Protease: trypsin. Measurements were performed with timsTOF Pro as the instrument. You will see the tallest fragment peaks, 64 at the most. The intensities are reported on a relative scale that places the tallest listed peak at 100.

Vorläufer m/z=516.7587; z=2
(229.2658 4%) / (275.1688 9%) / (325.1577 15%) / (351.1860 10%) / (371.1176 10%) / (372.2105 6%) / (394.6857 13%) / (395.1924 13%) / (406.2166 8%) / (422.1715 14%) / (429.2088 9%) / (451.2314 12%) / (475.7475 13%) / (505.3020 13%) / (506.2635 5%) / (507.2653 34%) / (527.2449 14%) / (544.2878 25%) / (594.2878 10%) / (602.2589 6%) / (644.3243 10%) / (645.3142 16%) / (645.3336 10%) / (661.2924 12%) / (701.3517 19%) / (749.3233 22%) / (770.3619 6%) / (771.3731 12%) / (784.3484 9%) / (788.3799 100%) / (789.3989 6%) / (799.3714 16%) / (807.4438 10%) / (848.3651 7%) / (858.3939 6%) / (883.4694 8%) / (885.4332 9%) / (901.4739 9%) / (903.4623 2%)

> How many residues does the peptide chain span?
Residue count: 9.

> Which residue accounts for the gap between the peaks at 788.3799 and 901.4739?
gap=113.0940; residue=leucine or isoleucine (L/I); residue mass=113.0841

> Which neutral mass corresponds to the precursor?
Applying (m/z − 1.00728) × 2 yields 1031.503 Da.

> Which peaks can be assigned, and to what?
507.2653 is y4, 644.3243 is y5 +H, 701.3517 is y6 +G, 788.3799 is y7 +S, 394.6857 is y7^2, 901.4739 is y8 +L, 451.2314 is y8^2, 858.3939 is b8, 770.3619 is y7-H2O, 883.4694 is y8-H2O, 784.3484 is b7-NH3

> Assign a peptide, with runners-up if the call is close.
MLSGHFQGR
Posterior probability: 99%

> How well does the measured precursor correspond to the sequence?
Theory gives m/z 516.7558; the error is then +5.6 ppm.

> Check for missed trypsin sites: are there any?
It has none.

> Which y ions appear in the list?
y4, y5, y6, y7 and y8.